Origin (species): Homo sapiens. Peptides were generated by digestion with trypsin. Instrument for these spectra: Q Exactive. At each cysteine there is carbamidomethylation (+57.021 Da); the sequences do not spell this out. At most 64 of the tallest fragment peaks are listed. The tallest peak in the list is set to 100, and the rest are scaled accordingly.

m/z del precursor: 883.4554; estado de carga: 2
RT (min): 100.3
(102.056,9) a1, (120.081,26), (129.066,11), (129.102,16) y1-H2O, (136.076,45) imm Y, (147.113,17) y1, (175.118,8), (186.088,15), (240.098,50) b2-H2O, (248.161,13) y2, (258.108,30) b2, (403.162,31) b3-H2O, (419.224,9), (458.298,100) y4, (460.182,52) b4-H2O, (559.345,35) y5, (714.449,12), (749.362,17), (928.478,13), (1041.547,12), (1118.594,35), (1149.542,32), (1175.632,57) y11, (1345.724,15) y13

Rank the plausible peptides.
- EQYGLGPYEAVTPLTK - near certain

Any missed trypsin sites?
No.

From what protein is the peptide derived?
TP53-binding protein 1 (TP53BP1, Q12888), residues 1598 to 1613.

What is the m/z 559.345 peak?
What appears at m/z 559.345 is y5, namely the last 5 residues (TPLTK), charge 1+.

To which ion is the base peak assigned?
The signal at m/z 458.298 corresponds to y4, namely the last 4 residues (PLTK), charge 1+.